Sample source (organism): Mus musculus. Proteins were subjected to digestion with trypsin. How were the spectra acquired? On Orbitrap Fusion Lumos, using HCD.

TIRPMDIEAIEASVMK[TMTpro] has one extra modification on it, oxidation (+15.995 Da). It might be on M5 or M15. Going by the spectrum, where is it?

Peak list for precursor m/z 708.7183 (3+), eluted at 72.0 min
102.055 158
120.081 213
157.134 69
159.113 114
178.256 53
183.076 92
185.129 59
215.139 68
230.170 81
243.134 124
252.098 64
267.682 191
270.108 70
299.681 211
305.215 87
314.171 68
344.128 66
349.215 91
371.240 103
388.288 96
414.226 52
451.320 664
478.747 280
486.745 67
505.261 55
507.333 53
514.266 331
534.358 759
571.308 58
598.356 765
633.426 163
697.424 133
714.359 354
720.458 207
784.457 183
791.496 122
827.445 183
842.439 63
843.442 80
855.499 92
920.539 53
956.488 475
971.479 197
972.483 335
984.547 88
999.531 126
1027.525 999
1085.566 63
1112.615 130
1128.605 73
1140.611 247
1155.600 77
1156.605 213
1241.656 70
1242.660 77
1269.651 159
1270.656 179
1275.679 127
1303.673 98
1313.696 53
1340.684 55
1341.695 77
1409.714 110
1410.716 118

The residue carrying it is M15: TIRPMDIEAIEASVM[Oxidation]K[TMTpro]. Localization to M15 is in line with y2 at 598.356, b8 at 956.488 and b9 at 1027.525; localization to M5 is not.

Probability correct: 99%
Ions assigned:
* 102.055 = immonium E
* 157.134 = int AI-CO
* 185.129 = int AI
* 215.139 = b2
* 243.134 = int IE
* 267.682 = y2-CH4SO(2+)
* 299.681 = y2(2+)
* 305.215 = tag ion
* 314.171 = int IEA
* 344.128 = int PMD
* 349.215 = y3(2+)
* 371.240 = b3
* 414.226 = b7(2+)
* 451.320 = y1
* 478.747 = b8(2+)
* 505.261 = b9-H2O(2+)
* 514.266 = b9(2+)
* 534.358 = y2-CH4SO
* 598.356 = y2
* 633.426 = y3-CH4SO
* 697.424 = y3
* 714.359 = b6
* 720.458 = y4-CH4SO
* 784.457 = y4
* 791.496 = y5-CH4SO
* 827.445 = b7
* 855.499 = y5
* 920.539 = y6-CH4SO
* 956.488 = b8
* 999.531 = a9
* 1027.525 = b9
* 1112.615 = a10
* 1140.611 = b10
* 1241.656 = a11
* 1242.660 = a11 13C
* 1269.651 = b11
* 1270.656 = b11 13C
* 1340.684 = b12
* 1341.695 = b12 13C
* 1409.714 = b13-H2O
* 1410.716 = b13-H2O 13C